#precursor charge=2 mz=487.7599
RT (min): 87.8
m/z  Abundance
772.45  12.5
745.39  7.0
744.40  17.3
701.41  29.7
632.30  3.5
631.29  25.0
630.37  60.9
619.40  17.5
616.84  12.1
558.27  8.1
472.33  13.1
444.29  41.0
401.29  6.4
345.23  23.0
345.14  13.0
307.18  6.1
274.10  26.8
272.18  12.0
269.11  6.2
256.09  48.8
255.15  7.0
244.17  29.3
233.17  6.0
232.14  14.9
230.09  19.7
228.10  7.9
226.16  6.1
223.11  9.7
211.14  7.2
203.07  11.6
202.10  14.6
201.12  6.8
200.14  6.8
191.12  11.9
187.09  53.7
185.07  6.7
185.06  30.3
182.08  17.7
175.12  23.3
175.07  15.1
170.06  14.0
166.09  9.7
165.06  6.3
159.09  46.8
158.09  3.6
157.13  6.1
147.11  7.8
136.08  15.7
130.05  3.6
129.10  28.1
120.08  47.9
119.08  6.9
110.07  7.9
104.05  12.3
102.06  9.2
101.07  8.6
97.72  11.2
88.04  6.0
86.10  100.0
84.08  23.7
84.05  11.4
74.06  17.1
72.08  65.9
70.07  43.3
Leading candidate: DSAAWVLGR 99%
Calculated mass: 973.4981 Da; Matched intensity: 48%; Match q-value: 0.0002; Protein match: Importin N-terminal domain-containing protein (NEMVEDRAFT_v1g182805, A7RWP4); Position in protein: 425-433; Taxon: Nematostella vectensis; Neutral mass: 973.505 Da
Assignments: 86.10 is immonium L/I, 72.08 is immonium V, 630.37 is y5, 256.09 is b3-H2O, 159.09 is immonium W, 444.29 is y4, 185.06 is b2-H2O, 701.41 is y6, 274.10 is b3, 175.12 is y1, 345.23 is y3, 175.07 is a2, 232.14 is y2, 345.14 is b4, 772.45 is y7, 203.07 is b2, 307.18 is y5-NH3++, 88.04 is a1, 158.09 is y1-NH3

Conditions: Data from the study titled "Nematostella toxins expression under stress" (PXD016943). The sample was taken from Nematostella vectensis. The digest was prepared with trypsin. Instrument: Q Exactive; fragmentation: HCD.